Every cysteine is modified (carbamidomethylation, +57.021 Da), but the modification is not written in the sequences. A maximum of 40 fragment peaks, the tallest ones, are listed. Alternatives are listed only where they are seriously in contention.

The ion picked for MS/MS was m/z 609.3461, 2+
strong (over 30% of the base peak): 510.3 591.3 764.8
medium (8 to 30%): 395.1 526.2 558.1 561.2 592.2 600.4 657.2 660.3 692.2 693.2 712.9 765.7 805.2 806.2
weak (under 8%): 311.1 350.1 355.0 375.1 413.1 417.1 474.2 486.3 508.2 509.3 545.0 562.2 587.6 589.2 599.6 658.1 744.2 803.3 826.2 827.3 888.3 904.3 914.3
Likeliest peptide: EALVLFQLER
ID confidence: almost certain
Close rivals: -
Calculated monoisotopic mass: 1216.6816 Da | Precursor mass error: -3.2 ppm | Bond coverage: 5 of 9 | Organism: Ceratopteris richardii | Measured neutral mass: 1216.678 Da
Fragment ions: b4-18 395.1 | b4 413.1 | y3 417.1 | b5-18 508.2 | b5 526.2 | parent-18^2 600.4 | y5 692.2 | y5 M+1 693.2 | y6 805.2 | y6 M+1 806.2 | y7 904.3 | b8 914.3

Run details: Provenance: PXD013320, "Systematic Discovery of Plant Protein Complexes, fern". Derived from Ceratopteris richardii. Proteins were cut into peptides with trypsin. The instrument used was Orbitrap Fusion. The fragment scans are low resolution (about ±0.5 m/z).